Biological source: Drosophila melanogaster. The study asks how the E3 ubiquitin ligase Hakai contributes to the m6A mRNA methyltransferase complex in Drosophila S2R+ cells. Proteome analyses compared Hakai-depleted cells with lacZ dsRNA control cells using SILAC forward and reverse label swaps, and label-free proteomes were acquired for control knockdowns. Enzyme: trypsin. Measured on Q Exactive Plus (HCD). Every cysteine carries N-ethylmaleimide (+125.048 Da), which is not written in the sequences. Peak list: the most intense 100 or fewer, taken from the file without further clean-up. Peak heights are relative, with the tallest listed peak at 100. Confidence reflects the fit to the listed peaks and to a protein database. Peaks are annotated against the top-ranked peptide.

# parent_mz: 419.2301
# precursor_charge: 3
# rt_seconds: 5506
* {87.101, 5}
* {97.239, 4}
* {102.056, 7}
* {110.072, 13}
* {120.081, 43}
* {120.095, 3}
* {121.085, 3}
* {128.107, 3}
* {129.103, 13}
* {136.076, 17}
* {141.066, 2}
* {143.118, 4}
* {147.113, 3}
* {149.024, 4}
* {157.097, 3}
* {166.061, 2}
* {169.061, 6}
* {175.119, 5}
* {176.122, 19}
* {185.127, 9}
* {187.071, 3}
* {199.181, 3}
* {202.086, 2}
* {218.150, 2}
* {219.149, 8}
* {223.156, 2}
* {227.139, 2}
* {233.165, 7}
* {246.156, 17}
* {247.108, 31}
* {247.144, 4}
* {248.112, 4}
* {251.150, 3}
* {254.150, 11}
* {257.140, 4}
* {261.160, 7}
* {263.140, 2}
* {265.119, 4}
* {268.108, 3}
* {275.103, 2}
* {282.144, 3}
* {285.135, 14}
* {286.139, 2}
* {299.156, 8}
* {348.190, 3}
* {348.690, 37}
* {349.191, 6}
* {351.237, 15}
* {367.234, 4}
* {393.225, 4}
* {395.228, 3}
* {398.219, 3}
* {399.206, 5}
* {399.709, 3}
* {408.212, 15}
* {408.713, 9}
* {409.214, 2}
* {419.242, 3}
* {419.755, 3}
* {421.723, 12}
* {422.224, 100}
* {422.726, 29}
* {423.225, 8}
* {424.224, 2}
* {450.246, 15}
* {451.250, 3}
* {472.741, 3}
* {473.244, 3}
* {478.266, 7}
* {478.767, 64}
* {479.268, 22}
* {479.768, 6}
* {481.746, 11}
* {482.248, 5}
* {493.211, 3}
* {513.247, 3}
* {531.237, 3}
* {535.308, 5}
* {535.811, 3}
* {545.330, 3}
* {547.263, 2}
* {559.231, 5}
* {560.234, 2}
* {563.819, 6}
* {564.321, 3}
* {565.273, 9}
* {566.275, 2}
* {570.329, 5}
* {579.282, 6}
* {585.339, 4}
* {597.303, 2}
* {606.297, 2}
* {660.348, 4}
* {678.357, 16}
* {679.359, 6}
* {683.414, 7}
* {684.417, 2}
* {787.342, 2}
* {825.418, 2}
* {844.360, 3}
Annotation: 185.127 y1, 351.237 y2, 176.122 y2(2+), 597.303 y4, 299.156 y4(2+), 348.690 y5(2+), 422.224 y6(2+), 478.767 y7(2+), 535.308 y8(2+), 563.819 y9(2+), 187.071 b2, 678.357 y5-H2O, 169.061 b2-H2O, 282.144 b3-H2O, 395.228 b4-H2O, 102.056 a1, 219.149 internal FV-CO, 233.165 internal LF-CO, 247.144 internal FV, 261.160 internal LF, 493.211 internal FVMD, 120.081 immonium F, 121.085 immonium F iso1, 349.191 y5(2+) iso1, 422.726 y6(2+) iso1, 423.225 y6(2+) iso2, 479.268 y7(2+) iso1, 479.768 y7(2+) iso2, 535.811 y8(2+) iso1, 564.321 y9(2+) iso1, 679.359 y5-H2O iso1
Ranked matches:
1) EGILFVMDR(+10.01)R(+10.01) [99%]
Molecular formula: C42[13C]12H90N8[15N]8O15S | Mass error: +2.2 ppm | Backbone bonds with an ion: 8 of 9 | Protein's organism: Drosophila melanogaster | Observed mass: 1254.668 Da | Residues the ladder does not order: M7-D8